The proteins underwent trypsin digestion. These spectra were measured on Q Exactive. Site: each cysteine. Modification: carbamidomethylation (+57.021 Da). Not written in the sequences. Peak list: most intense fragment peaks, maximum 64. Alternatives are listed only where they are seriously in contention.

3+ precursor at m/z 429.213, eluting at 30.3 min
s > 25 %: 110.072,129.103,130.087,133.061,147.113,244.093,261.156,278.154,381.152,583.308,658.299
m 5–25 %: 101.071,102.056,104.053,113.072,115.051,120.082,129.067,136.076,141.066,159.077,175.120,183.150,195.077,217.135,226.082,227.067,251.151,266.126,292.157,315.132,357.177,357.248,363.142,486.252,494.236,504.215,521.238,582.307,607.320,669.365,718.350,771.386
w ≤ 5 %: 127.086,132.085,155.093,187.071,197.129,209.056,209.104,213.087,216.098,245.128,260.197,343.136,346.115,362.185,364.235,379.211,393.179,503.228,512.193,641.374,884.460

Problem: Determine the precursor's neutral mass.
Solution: With 1.00728 as the proton mass, (m/z − 1.00728) × 3 = 1284.617 Da.

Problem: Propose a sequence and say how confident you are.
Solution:
#1 SADQLIHQDMK | very strong, 99%

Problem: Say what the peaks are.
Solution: 147.113 y1 | 278.154 y2 | 393.179 y3 | 521.238 y4 | 658.299 y5 | 771.386 y6 | 884.460 y7 | 159.077 b2 | 129.103 y1-18 | 130.087 y1-17 | 503.228 y4-18 | 504.215 y4-17 | 141.066 b2-18 | 315.132 internal-ADQ | 357.177 internal-DQL | 364.235 internal-LIH | 379.211 internal-IHQ | 381.152 internal-HQD | 494.236 internal-IHQD | 512.193 internal-HQDM | 101.071 imm(Q) | 104.053 imm(M) | 110.072 imm(H)